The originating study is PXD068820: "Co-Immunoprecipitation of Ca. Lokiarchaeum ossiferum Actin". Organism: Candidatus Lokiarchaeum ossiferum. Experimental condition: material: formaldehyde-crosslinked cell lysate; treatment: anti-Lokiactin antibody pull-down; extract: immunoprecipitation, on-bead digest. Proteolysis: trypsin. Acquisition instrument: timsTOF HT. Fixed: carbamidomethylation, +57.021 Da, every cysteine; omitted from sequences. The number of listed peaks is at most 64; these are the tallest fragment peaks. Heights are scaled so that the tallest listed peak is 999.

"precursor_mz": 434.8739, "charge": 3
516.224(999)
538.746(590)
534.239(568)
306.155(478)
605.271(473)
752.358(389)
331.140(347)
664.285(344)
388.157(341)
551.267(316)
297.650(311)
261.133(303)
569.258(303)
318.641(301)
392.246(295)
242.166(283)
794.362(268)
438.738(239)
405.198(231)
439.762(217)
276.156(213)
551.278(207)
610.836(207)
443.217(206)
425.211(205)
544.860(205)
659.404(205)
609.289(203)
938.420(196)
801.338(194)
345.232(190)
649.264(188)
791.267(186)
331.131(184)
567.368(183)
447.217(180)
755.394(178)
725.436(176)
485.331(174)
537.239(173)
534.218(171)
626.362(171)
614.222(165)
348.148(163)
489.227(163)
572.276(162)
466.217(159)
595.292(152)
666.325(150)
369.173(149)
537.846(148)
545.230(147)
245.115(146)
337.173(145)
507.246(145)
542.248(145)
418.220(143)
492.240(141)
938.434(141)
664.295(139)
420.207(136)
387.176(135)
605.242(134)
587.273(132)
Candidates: {"NIHWFAEEEK": "99%"}
PTMs: none
Calculated mass: 1301.6041 Da
Error: -3.2 ppm
Intensity explained: 24%
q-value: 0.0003
Source protein: Tetratricopeptide repeat protein (NEF87_004034, A0ABY6HYW2)
Protein positions: 1673-1682
Species: Candidatus Lokiarchaeum
Measured neutral mass: 1301.600 Da
Annotation: y2 = 276.156 | y3 = 405.198 | y4 = 534.239 | y5 = 605.271 | y6 = 752.358 | y7 = 938.420 | b4 = 551.267 | y4-H2O = 516.224 | y5-H2O = 587.273 | internal HWFA = 542.248